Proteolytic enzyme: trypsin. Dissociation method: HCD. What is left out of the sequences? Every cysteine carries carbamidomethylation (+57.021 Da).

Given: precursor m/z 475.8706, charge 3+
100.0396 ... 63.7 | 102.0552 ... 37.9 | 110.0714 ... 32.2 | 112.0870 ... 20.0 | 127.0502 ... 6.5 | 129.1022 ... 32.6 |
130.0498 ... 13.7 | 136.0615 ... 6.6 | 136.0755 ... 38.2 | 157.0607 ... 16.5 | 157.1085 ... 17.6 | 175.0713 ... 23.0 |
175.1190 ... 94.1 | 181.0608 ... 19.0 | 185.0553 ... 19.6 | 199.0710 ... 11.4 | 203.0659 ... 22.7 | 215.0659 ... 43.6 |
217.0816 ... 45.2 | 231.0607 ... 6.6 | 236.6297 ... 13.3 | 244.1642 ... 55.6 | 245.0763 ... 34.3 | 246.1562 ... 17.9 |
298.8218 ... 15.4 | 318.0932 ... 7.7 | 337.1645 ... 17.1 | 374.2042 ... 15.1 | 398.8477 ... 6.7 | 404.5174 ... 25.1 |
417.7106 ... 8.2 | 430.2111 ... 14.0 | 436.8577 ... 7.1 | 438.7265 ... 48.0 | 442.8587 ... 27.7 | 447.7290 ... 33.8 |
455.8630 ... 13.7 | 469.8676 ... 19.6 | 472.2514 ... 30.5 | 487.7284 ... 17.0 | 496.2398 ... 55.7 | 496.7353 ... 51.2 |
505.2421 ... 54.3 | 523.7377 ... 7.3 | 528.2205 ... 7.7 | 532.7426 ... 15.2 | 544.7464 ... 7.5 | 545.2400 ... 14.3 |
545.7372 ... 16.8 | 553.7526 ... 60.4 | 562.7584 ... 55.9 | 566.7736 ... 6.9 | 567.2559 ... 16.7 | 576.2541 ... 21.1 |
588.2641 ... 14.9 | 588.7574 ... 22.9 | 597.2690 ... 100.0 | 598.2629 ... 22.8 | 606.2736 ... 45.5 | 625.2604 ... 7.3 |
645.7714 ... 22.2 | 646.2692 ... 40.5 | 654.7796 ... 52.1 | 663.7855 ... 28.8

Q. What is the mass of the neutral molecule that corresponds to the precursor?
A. 1424.590 Da. Working: subtract the proton mass 1.00728 from the m/z, then multiply by 3.

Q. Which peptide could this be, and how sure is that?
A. [+42.0106]-GDSDDEYDRRR
Est. probability: 99%
Not ruled out: nothing close

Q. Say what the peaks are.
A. y9-H2O++ 597.2690, y1 175.1190, b1 100.0396, y8-H2O++ 553.7526, y8++ 562.7584, y7-H2O++ 496.2398, y3++ 244.1642, y7++ 505.2421, y10-H2O++ 654.7796, y7-NH3++ 496.7353, y6-H2O++ 438.7265, y9++ 606.2736, int DE-CO 217.0816, b2 215.0659, Imm-Y 136.0755, Imm-E 102.0552, int DE 245.0763, y6++ 447.7290, y10++ 663.7855, y10+++ 442.8587, y9+++ 404.5174, int DS-CO 175.0713, int DS 203.0659, Imm-R-NH3 112.0870, parent-H2O+++ 469.8676, int DS-H2O 185.0553, y1-H2O 157.1085, y5-H2O++ 374.2042, int DSD 318.0932, int DD 231.0607